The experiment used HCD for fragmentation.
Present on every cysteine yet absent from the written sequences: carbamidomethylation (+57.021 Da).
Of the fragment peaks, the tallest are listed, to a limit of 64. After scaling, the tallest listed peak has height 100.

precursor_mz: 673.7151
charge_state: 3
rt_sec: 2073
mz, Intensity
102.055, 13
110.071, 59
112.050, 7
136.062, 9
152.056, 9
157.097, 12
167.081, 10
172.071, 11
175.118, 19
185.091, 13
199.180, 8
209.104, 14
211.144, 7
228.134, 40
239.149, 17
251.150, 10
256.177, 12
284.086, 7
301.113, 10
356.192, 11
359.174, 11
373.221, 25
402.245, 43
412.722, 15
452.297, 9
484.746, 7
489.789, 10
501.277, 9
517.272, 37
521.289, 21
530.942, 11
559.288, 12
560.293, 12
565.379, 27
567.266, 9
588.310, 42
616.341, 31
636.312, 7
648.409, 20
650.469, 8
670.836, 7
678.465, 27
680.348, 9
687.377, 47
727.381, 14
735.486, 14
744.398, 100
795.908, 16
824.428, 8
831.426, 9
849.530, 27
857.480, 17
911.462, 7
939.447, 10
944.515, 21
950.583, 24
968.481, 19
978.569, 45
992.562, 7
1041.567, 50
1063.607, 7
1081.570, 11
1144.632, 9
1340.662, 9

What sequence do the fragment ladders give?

The precursor appears at m/z 673.7151 with charge 3+; its neutral mass is 2018.123 Da.

Stepping through the y ions from the C-terminus, beginning from water plus a proton (19.018):
y1 175.118: +156.100 = R
y3 373.221: +198.103 = a gap that could be P + T
y4 501.277: +128.056 = Q
y5 588.310: +87.033 = S
y6 687.377: +99.067 = V
y7 744.398: +57.021 = G
y8 857.480: +113.082 = L/I
y9 944.515: +87.035 = S
y10 1041.567: +97.052 = P
The gap from the last y ion to the whole peptide (MH+) is 977.56, which corresponds to residues left unassigned

b series (read from the N-terminus; start 1.007, a proton):
b2 256.177: +255.170 = a gap that could be R + V
b4 452.297: +196.120 = a gap that could be P + V
b5 565.379: +113.082 = L/I
b6 678.465: +113.086 = L/I
b7 735.486: +57.021 = G
b8 849.530: +114.044 = N
b9 978.569: +129.039 = E

Reading, N- to C-terminus: (255.170 Da)(196.120 Da)LLGNEPSLGVSQ(198.103 Da)R (unresolved stretches are given as masses). I and L are not distinguished.

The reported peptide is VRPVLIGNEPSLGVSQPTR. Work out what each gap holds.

255.170 = VR (calculated 255.170)
196.120 = PV (calculated 196.121)
198.103 = PT (calculated 198.100)
Total: 2018.127 Da calculated, 2018.123 Da from the precursor.

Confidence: 99%
Annotation:
102.055  immonium E
157.097  internal-GV
167.081  internal-PS-H2O
172.071  internal-GN
175.118  y1
185.091  internal-PS
239.149  b2-NH3
256.177  b2
301.113  internal-GNE
356.192  y3-NH3
373.221  y3
452.297  b4
489.789  b9 2+
501.277  y4
521.289  y10 2+
565.379  b5
588.310  y5
650.469  a6
678.465  b6
687.377  y6
735.486  b7
744.398  y7
849.530  b8
857.480  y8
944.515  y9
950.583  a9
978.569  b9
1041.567  y10